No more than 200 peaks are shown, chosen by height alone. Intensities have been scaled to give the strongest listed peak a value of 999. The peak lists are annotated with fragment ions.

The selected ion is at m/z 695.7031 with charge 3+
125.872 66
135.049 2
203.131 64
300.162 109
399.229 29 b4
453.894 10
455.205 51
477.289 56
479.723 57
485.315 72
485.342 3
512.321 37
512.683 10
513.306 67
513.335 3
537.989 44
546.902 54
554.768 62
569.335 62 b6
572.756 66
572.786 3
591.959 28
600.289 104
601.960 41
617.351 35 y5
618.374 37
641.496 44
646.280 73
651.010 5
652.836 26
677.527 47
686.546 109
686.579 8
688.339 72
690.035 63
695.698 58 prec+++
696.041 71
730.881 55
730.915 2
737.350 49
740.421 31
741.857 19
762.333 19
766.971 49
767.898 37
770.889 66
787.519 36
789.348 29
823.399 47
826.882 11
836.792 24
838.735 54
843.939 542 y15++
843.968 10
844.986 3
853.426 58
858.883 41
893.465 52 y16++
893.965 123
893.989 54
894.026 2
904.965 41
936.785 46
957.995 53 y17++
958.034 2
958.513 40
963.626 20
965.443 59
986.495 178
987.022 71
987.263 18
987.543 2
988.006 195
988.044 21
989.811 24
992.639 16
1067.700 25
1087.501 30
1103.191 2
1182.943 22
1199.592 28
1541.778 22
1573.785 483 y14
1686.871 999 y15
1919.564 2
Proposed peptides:
#1 IGEVIGGSQREDNLELLDK (prob. 90%)
Modified residues: none
Precursor error: +6.0 ppm
Explained intensity: 42%
Cleavages seen: 6 of 18
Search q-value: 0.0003
Observed mass: 2084.087 Da
Order taken from the database: I1-G2, G7-L14, E15-K19

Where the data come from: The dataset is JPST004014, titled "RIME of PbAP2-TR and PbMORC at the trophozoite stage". In terms of species, the sample is from Plasmodium berghei. The study asks which proteins interact with the transcriptional repressor PbAP2-TR and the putative chromatin remodeler PbMORC in asexual blood-stage Plasmodium berghei. GFP-tagged PbAP2-TR and PbMORC parasites, with pbap2-g disrupted, were collected from infected mouse blood at 12 h post infection (trophozoite stage) and subjected to RIME with an anti-GFP antibody. Wild-type parasites served as the control. The enzyme used for digestion was trypsin.